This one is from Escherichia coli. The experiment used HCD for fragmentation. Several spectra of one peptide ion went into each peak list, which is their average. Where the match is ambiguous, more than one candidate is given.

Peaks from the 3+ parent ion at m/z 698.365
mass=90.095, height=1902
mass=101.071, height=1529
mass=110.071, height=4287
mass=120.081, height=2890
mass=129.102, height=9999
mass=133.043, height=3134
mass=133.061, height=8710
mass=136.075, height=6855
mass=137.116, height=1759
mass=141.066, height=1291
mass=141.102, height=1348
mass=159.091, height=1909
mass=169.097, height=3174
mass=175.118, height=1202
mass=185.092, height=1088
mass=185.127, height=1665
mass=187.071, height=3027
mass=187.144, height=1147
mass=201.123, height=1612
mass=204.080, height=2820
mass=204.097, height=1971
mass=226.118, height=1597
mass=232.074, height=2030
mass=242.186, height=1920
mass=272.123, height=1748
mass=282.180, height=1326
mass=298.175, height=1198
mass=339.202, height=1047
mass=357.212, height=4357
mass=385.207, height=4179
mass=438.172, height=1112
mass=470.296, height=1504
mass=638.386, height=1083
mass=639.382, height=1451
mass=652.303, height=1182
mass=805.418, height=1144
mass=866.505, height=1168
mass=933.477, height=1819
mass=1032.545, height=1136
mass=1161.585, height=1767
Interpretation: PAITLDGHQVEVCANIGTVR [0.90]
Modifications: none
Molecular formula: C89H149N27O29S
Monoisotopic mass: 2092.0735 Da
Explained intensity: 21%
Cleavages seen: 7 of 19
Organism: Escherichia coli
Explained peaks: 175.118 (y1) | 169.097 (b2) | 282.180 (b3) | 805.418 (b8) | 933.477 (b9) | 1032.545 (b10) | 1161.585 (b11) | 141.102 (a2) | 438.172 (internal DGHQ) | 101.071 (immonium Q) | 110.071 (immonium H)